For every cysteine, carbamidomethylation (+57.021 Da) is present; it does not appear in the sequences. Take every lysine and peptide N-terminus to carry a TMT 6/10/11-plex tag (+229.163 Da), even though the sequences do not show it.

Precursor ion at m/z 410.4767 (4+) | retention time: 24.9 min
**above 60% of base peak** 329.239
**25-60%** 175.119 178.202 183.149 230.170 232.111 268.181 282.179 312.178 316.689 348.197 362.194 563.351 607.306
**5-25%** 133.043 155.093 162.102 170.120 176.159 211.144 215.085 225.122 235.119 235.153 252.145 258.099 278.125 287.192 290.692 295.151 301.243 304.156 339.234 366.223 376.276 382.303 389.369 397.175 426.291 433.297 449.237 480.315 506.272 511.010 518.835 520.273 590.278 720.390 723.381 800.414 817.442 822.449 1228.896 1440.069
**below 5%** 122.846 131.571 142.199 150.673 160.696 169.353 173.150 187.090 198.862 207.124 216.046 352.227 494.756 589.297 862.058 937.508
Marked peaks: imm(C(cam)) = 133.043; y1+ = 175.119; internal PI-CO = 183.149; internal PH-CO = 207.124; internal PI = 211.144; y3++ = 225.122; intact tag = 230.170; internal PH = 235.119; b3++ = 282.179; y2-NH3+ = 295.151; a1+ = 301.243; y5++ = 304.156; y2+ = 312.178; b1+ = 329.239; b4++ = 362.194; b2+ = 426.291; y3+ = 449.237; internal PISAH = 506.272; y4+ = 520.273; b3+ = 563.351; y5-H2O+ = 589.297; y5-NH3+ = 590.278; y5+ = 607.306; y6+ = 720.390; b4+ = 723.381; y7-NH3+ = 800.414; y7+ = 817.442; b5+ = 822.449
Plausible peptides: {"VPHCVPISAHHR": "99%"}
PTMs: only the fixed ones | Formula: C69[13C]4H116N23[15N]O17S | Calculated monoisotopic mass: 1637.8776 Da | Mass error: +0.1 ppm | From protein: Developmentally-regulated GTP-binding protein 1 (Drg1, P32233) | Protein's organism: Mus musculus

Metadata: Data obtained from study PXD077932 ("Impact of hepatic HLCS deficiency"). The sample was sourced from Mus musculus. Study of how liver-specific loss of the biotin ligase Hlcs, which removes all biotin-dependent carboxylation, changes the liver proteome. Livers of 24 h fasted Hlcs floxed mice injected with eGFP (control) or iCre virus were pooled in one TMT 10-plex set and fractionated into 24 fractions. Experimental condition: run type: fraction series; material: liver; genotype: Hlcs floxed; time: 24 h fasted; tmt mix: eGFP-injected control and iCre-injected Hlcs liver knockout; fraction: 3. Proteins were subjected to digestion with trypsin. Fragmentation: HCD; instrument: Orbitrap Fusion Lumos.